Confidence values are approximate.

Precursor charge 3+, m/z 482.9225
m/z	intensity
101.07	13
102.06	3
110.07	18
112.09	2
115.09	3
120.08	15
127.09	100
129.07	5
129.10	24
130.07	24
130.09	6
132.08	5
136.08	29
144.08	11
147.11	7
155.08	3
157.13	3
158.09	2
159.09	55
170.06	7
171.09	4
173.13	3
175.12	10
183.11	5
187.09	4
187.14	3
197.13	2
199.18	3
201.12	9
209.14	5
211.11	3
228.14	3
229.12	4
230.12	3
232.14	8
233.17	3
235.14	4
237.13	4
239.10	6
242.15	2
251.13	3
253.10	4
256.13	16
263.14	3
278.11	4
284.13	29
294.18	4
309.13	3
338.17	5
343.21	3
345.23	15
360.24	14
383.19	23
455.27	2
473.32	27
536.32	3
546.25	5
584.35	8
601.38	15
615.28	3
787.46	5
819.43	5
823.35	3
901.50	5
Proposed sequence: (+57.02)-PEVYNWQLGRK (confidence 0.80); alternatively PE(+57.02)VYNWQLGRK (confidence 0.10)
Ions assigned for the first candidate:
* 101.07 = Imm-Q
* 102.06 = Imm-E
* 112.09 = Imm-R-17
* 127.09 = a1
* 129.10 = y1-18
* 130.09 = y1-17
* 136.08 = Imm-Y
* 147.11 = y1
* 155.08 = b1
* 159.09 = Imm-W
* 201.12 = int EV-28
* 211.11 = int EV-18
* 229.12 = int EV
* 235.14 = int VY-28
* 242.15 = int QL
* 256.13 = a2
* 263.14 = int VY
* 278.11 = int YN
* 284.13 = b2
* 343.21 = y3-17
* 360.24 = y3
* 383.19 = b3
* 455.27 = int QLGR
* 473.32 = y4
* 546.25 = b4
* 584.35 = y5-17
* 601.38 = y5
* 787.46 = y6
* 901.50 = y7

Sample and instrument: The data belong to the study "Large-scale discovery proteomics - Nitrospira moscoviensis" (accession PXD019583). Species of origin: Nitrospira moscoviensis. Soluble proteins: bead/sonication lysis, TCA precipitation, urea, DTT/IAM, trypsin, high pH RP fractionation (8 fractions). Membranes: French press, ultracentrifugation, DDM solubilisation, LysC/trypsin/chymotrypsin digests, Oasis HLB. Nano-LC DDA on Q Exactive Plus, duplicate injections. Sample details: strain: M-1; genome: NZ_CP011801.1; material: cells; medium: NOB mineral salts medium with nitrite; setting: membrane bioreactor, steady state; extract: membrane protein fraction (DDM solubilised). The sample was digested using trypsin.